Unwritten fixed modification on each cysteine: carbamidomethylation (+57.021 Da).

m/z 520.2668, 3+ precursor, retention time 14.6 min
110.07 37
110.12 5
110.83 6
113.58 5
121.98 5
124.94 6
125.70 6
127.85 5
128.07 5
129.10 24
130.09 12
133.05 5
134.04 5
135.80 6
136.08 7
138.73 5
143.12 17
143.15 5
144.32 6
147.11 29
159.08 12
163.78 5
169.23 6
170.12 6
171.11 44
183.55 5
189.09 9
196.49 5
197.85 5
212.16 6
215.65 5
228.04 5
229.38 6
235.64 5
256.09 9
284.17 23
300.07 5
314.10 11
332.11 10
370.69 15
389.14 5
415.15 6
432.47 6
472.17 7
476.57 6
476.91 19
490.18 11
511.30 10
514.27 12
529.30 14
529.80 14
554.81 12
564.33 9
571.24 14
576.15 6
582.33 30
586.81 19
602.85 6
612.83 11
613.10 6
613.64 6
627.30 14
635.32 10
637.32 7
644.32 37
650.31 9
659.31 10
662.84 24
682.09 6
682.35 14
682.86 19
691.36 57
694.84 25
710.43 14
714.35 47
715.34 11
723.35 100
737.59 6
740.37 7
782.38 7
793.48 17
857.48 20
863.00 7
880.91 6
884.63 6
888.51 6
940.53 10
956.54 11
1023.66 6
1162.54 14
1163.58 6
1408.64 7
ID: LGTDDTVM[+15.9949]KANLHK 99%
Mods: oxidation on M8; Error: -2.3 ppm; Bonds covered: 13 of 13; From protein: Secretagogin (SCGN, O76038); Protein positions: 48-61; Species: Homo sapiens; Order taken from the database: none
Marked peaks: y1 147.11, y2 284.17, y4 511.30, y5 582.33, y6 710.43, y7 857.48, y8 956.54, y9^2 529.30, y10^2 586.81, y11^2 644.32, y12^2 694.84, y13^2 723.35, b2 171.11, b11 1162.54, y1-18 129.10, y1-17 130.09, y10-64^2 554.81, y11-18^2 635.32, y12-64^2 662.84, y13-64^2 691.36, y13-18^2 714.35, a2 143.12, precursor-18^3 514.27, internal-GT 159.08, internal-TDD-18 314.10, internal-TDD 332.11, Imm-H 110.07, y9^2 iso1 529.80

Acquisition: Sample source (organism): Homo sapiens. Digestion protease: trypsin. Frag. method: HCD.